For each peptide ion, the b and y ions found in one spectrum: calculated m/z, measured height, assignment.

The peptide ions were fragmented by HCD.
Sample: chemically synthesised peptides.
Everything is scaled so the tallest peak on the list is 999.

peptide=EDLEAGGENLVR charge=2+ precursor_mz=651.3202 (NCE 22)
(175.119, 155) y1
(245.077, 256) b2
(274.187, 114) y2
(358.161, 243) b3
(372.704, 4) y7²⁺
(387.271, 39) y3
(408.222, 17) y8²⁺
(472.743, 53) y9²⁺
(487.203, 261) b4
(501.314, 103) y4
(529.285, 204) y10²⁺
(558.241, 209) b5
(586.799, 12) y11²⁺
(615.262, 58) b6
(630.357, 68) y5
(672.284, 18) b7
(687.378, 235) y6
(744.400, 999) y7
(801.326, 17) b8
(815.437, 824) y8
(915.369, 8) b9
(944.480, 279) y9
(1028.453, 20) b10
(1057.564, 53) y10
(1127.521, 22) b11
(1172.591, 2) y11

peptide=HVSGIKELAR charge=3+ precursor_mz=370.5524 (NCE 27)
(175.119, 141) y1
(180.124, 2) y3²⁺
(237.135, 334) b2
(244.645, 2) y4²⁺
(246.156, 143) y2
(308.692, 160) y5²⁺
(311.687, 7) b6²⁺
(324.167, 25) b3
(359.240, 450) y3
(376.208, 91) b7²⁺
(381.188, 320) b4
(393.745, 39) y7²⁺
(432.751, 20) b8²⁺
(437.261, 260) y8²⁺
(486.795, 181) y9²⁺
(488.283, 999) y4
(494.272, 352) b5
(616.378, 232) y5
(622.367, 24) b6
(729.462, 6) y6
(751.410, 3) b7
(786.483, 18) y7
(873.515, 17) y8

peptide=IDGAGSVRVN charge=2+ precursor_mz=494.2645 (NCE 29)
(133.061, 46) y1
(229.118, 451) b2
(232.129, 14) y2
(286.140, 363) b3
(316.180, 8) y6²⁺
(351.698, 9) y7²⁺
(357.177, 47) b4
(380.209, 18) y8²⁺
(388.230, 78) y3
(487.299, 137) y4
(574.331, 149) y5
(631.352, 913) y6
(702.389, 129) y7
(756.400, 19) b8
(759.411, 999) y8
(855.468, 14) b9
(874.438, 734) y9

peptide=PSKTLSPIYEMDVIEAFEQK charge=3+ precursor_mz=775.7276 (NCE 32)
(147.113, 90) y1
(157.097, 37) b3²⁺
(185.092, 94) b2
(275.171, 221) y2
(313.187, 222) b3
(356.205, 168) b7²⁺
(404.214, 157) y3
(412.747, 101) b8²⁺
(414.235, 69) b4
(494.279, 109) b9²⁺
(527.319, 146) b5
(551.282, 364) y4
(558.800, 226) b10²⁺
(614.351, 363) b6
(622.320, 553) y5
(681.834, 519) b12²⁺
(711.404, 77) b7
(731.368, 32) b13²⁺
(751.348, 827) y12²⁺
(751.362, 827) y6
(824.488, 408) b8
(864.446, 999) y7
(963.515, 306) y8
(987.551, 140) b9
(1078.542, 521) y9
(1116.594, 168) b10
(1209.582, 283) y10
(1338.625, 135) y11
(1362.661, 81) b12
(1461.729, 24) b13
(1501.688, 74) y12

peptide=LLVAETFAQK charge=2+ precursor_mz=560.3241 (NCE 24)
(147.113, 90) y1
(227.175, 904) b2
(275.171, 41) y2
(326.244, 175) b3
(346.208, 40) y3
(397.281, 52) b4
(447.240, 218) y8²⁺
(493.277, 52) y4
(503.782, 43) y9²⁺
(594.325, 102) y5
(723.367, 231) y6
(794.404, 651) y7
(893.473, 999) y8
(1006.557, 114) y9

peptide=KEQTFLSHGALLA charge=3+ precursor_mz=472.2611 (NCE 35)
(203.139, 103) y2
(244.129, 9) b4²⁺
(258.145, 26) b2
(386.203, 19) b3
(486.251, 142) b8²⁺
(487.251, 24) b4
(514.762, 733) b9²⁺
(550.280, 999) b10²⁺
(579.319, 23) y11²⁺
(606.822, 172) b11²⁺
(634.320, 15) b5
(663.364, 10) b12²⁺
(747.404, 21) b6
(834.436, 36) b7
(1028.516, 4) b9
(1099.553, 15) b10

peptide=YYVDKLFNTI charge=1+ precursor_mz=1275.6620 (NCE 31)
(327.134, 774) b2
(426.202, 200) b3
(541.229, 262) b4
(669.324, 228) b5
(735.440, 146) y6
(782.408, 999) b6
(850.467, 93) y7
(929.477, 440) b7
(949.535, 64) y8
(1043.520, 96) b8
(1144.567, 86) b9

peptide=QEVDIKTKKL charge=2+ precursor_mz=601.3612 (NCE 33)
(258.108, 639) b2
(260.197, 999) y2
(365.763, 262) y6²⁺
(388.292, 282) y3
(489.340, 480) y4
(535.814, 551) b9²⁺
(617.434, 631) y5
(730.519, 532) y6
(845.545, 611) y7
(944.614, 729) y8

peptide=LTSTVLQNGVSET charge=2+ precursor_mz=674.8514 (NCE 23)
(120.066, 414) y1
(215.139, 249) b2
(249.108, 286) y2
(336.140, 823) y3
(403.219, 144) b4
(435.209, 51) y4
(492.230, 195) y5
(502.287, 822) b5
(606.273, 667) y6
(615.371, 409) b6
(734.332, 807) y7
(743.430, 383) b7
(847.416, 999) y8
(857.473, 193) b8
(914.494, 378) b9
(946.484, 76) y9
(1013.563, 559) b10
(1047.532, 55) y10
(1100.595, 195) b11
(1229.637, 73) b12